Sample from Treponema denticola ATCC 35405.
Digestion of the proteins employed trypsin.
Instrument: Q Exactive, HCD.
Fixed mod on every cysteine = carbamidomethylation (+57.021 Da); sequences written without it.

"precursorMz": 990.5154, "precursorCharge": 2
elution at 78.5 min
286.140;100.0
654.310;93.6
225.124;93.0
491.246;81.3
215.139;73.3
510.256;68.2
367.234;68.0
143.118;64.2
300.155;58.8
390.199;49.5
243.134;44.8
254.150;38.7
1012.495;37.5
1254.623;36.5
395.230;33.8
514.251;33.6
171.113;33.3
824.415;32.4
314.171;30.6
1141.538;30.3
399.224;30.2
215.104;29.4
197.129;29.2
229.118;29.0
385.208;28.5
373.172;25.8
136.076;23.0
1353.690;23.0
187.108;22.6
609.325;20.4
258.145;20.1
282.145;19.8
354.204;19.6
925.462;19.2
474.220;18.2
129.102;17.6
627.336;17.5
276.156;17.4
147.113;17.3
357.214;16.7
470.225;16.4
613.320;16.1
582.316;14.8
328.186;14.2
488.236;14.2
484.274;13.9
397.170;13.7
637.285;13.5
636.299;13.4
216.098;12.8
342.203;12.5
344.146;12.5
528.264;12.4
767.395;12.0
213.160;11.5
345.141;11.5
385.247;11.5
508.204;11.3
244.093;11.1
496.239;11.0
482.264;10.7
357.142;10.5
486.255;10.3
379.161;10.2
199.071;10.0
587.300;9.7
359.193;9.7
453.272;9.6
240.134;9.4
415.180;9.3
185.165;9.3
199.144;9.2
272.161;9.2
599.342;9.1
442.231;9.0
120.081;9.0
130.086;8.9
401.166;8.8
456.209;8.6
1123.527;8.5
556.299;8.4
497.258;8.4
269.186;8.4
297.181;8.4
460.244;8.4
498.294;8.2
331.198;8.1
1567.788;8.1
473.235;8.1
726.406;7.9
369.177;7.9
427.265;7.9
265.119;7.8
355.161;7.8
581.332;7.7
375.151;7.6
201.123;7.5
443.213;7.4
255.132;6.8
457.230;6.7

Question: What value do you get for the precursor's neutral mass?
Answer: Multiplying (m/z − 1.00728) by 2 gives a neutral mass of 1979.016 Da.

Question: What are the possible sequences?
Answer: ELGIDVVIESTGIYTNEK (near certain, 99%)

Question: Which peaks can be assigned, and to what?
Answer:
147.113	y1
276.156	y2
390.199	y3
491.246	y4
654.310	y5
767.395	y6
824.415	y7
925.462	y8
1012.495	y9
1141.538	y10
1254.623	y11
1353.690	y12
1567.788	y14
243.134	b2
300.155	b3
528.264	b5
627.336	b6
726.406	b7
129.102	y1-H2O
130.086	y1-NH3
258.145	y2-H2O
373.172	y3-NH3
473.235	y4-H2O
474.220	y4-NH3
636.299	y5-H2O
637.285	y5-NH3
1123.527	y10-H2O
225.124	b2-H2O
282.145	b3-H2O
395.230	b4-H2O
510.256	b5-H2O
609.325	b6-H2O
215.139	a2
272.161	a3
599.342	a6
143.118	internal-LG-CO
171.113	internal-LG
185.165	internal-VI-CO
187.108	internal-DV-CO
199.144	internal-VV
201.123	internal-ID-CO
213.160	internal-VI
215.104	internal-DV
216.098	internal-TN
229.118	internal-ID
244.093	internal-NE
265.119	internal-YT
286.140	internal-GID
314.171	internal-DVV
328.186	internal-IDV
342.203	internal-VIE
345.141	internal-TNE
359.193	internal-STGI
375.151	internal-ESTG
379.161	internal-YTN
385.208	internal-GIDV
399.224	internal-LGID
508.204	internal-YTNE
136.076	Y immonium

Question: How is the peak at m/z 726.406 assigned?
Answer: Peak at m/z 726.406, assigned b7: the first 7 residues (ELGIDVV), charge 1+.

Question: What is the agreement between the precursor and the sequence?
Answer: The error is +3.2 ppm, given a calculated m/z of 990.5122.

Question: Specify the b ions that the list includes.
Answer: b2, b3, b5, b6 and b7.

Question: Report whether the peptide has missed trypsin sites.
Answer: There are none.